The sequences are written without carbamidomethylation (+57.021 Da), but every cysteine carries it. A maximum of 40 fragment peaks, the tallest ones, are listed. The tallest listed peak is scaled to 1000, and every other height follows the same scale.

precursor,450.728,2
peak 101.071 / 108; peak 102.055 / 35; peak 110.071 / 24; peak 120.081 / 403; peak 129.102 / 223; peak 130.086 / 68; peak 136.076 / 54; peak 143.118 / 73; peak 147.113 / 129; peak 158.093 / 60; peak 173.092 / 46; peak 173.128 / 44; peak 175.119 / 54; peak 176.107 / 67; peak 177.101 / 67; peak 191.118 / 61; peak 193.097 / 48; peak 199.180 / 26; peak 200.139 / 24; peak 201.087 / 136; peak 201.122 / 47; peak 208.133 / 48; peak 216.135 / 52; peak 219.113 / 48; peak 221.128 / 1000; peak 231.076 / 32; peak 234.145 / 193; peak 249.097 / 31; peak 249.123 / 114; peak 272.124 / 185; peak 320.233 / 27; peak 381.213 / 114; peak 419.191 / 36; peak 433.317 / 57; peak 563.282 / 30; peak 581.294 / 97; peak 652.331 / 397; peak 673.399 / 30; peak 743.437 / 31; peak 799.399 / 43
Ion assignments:
  147.113 y1 +K
  234.145 y2 +S
  381.213 y3 +F
  581.294 y5 +EA
  652.331 y6 +A
  799.399 y7 +F
  249.123 b2 +TF
  129.102 y1-H2O
  130.086 y1-NH3
  216.135 y2-H2O
  563.282 y5-H2O
  221.128 a2
  173.092 internal AE-CO
  191.118 internal FA-CO
  201.087 internal AE
  219.113 internal FA
  272.124 internal AEA
  419.191 internal FAEA
  102.055 immonium E
  120.081 immonium F
Candidates:
#1 TFAEAFSK - 99%
Modifications: none
Formula: C42H61N9O13
Monoisotopic mass: 899.4389 Da
Bond coverage: 6 of 7
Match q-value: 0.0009

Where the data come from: enzyme=trypsin. Instrument: Q Exactive.